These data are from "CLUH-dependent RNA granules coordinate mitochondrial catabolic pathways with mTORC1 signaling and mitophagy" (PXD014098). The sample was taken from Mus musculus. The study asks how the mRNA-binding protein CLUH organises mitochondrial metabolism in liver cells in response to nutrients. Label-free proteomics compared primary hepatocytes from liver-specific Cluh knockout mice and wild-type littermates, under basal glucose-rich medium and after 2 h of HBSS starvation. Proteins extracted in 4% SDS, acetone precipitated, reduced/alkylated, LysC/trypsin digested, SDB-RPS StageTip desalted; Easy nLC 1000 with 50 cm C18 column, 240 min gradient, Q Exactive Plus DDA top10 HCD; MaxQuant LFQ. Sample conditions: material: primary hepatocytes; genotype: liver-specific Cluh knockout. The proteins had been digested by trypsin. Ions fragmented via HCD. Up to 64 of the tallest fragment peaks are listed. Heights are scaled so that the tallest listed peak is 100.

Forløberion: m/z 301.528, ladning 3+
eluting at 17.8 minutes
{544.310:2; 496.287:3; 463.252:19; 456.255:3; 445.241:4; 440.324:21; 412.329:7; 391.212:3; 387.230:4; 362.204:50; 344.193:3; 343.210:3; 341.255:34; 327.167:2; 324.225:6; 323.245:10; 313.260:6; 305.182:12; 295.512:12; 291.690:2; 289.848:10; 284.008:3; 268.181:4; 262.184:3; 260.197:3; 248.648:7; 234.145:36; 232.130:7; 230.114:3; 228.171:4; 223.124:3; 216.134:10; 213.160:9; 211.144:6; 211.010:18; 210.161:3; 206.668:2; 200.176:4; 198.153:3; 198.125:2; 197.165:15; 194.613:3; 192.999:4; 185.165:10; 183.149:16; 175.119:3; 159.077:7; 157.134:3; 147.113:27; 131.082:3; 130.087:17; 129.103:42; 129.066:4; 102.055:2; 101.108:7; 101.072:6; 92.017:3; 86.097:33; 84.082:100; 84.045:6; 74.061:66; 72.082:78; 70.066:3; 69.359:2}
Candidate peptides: {"KVIVTGASK": 0.99}
Elemental formula: C40H75N11O12; Intensity explained: 82%; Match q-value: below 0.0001; From protein: 11-beta-hydroxysteroid dehydrogenase 1 (Hsd11b1, P50172); Precursor neutral mass: 901.562 Da; Order not fixed by the main ion series: K1-V2
Fragment matches:
{544.310:2 <y6-H2O>; 496.287:3 <?>; 463.252:19 <y5>; 456.255:3 <?>; 445.241:4 <y5-H2O>; 440.324:21 <b4>; 412.329:7 <a4>; 391.212:3 <?>; 387.230:4 <?>; 362.204:50 <y4>; 344.193:3 <y4-H2O>; 343.210:3 <?>; 341.255:34 <b3>; 327.167:2 <?>; 324.225:6 <b3-NH3>; 323.245:10 <b3-H2O>; 313.260:6 <a3>; 305.182:12 <y3>; 295.512:12 <?>; 291.690:2 <?>; 289.848:10 <?>; 284.008:3 <?>; 268.181:4 <?>; 262.184:3 <b5-H2O^2>; 260.197:3 <?>; 248.648:7 <?>; 234.145:36 <y2>; 232.130:7 <y5^2>; 230.114:3 <internal TGA>; 228.171:4 <b2>; 223.124:3 <y5-H2O^2>; 216.134:10 <y2-H2O>; 213.160:9 <internal VI>; 211.144:6 <b2-NH3>; 211.010:18 <?>; 210.161:3 <b2-H2O>; 206.668:2 <?>; 200.176:4 <a2>; 198.153:3 <?>; 198.125:2 <?>; 197.165:15 <?>; 194.613:3 <?>; 192.999:4 <?>; 185.165:10 <internal VI-CO>; 183.149:16 <?>; 175.119:3 <?>; 159.077:7 <internal TG>; 157.134:3 <?>; 147.113:27 <y1>; 131.082:3 <internal TG-CO>; 130.087:17 <y1-NH3>; 129.103:42 <y1-H2O>; 129.066:4 <internal GA>; 102.055:2 <?>; 101.108:7 <a1>; 101.072:6 <internal GA-CO>; 92.017:3 <?>; 86.097:33 <imm(L/I)>; 84.082:100 <imm(K-NH3)>; 84.045:6 <?>; 74.061:66 <y1^2>; 72.082:78 <imm(V)>; 70.066:3 <?>; 69.359:2 <?>}